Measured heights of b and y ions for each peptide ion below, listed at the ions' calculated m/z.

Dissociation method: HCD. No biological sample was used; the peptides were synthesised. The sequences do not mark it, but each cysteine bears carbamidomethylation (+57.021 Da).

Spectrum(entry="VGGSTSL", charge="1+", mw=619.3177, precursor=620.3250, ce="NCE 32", mz=[157.10, 214.12, 219.13, 301.15, 320.18, 402.20, 407.21, 489.23, 521.26], I=[46, 83, 100, 55, 60, 38, 13, 17, 27], annotation=["b2", "b3", "y2", "b4", "y3", "b5", "y4", "b6", "y6"])

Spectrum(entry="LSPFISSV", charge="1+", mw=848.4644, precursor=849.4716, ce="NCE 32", mz=[201.12, 205.12, 292.15, 298.18, 405.23, 445.24, 558.33, 645.36, 649.36, 732.39, 736.39], I=[15, 14, 9, 8, 11, 100, 21, 5, 57, 5, 4], annotation=["b2", "y2", "y3", "b3", "y4", "b4", "b5", "b6", "y6", "b7", "y7"])

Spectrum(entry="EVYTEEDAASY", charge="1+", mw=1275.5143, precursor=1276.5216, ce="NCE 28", mz=[229.12, 269.11, 392.18, 493.23, 526.21, 622.27, 655.26, 751.31, 784.30, 866.34, 885.35, 937.38, 1008.42, 1048.41, 1095.45], I=[35, 9, 36, 49, 9, 51, 17, 38, 7, 81, 7, 100, 59, 7, 17], annotation=["b2", "y2", "b3", "b4", "y5", "b5", "y6", "b6", "y7", "b7", "y8", "b8", "b9", "y9", "b10"])

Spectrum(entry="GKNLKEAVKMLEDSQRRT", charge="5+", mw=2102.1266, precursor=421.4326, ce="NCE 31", mz=[120.07, 186.12, 271.18, 276.17, 300.17, 324.18, 335.70, 367.21, 371.22, 379.19, 381.70, 404.91, 413.25, 420.75, 421.89, 446.22, 454.91, 478.59, 484.80, 486.27, 502.76, 521.60, 541.35, 550.32, 564.30, 568.28, 602.00, 632.33, 670.39, 681.86, 717.38, 741.43, 781.90, 840.49], I=[4, 23, 2, 3, 12, 50, 4, 6, 5, 3, 23, 2, 15, 4, 7, 55, 3, 10, 2, 4, 100, 11, 3, 2, 11, 90, 2, 33, 2, 8, 5, 6, 4, 8], annotation=["y1", "b2", "b5^2+", "y2", "b3", "y5^2+", "b6^2+", "b10^3+", "b7^2+", "y9^3+", "y6^2+", "b11^3+", "b4", "b8^2+", "y10^3+", "y7^2+", "y11^3+", "y12^3+", "b9^2+", "b13^3+", "y8^2+", "y13^3+", "b5", "b10^2+", "y14^3+", "y9^2+", "y15^3+", "y10^2+", "b6", "y11^2+", "y12^2+", "b7", "y13^2+", "b8"])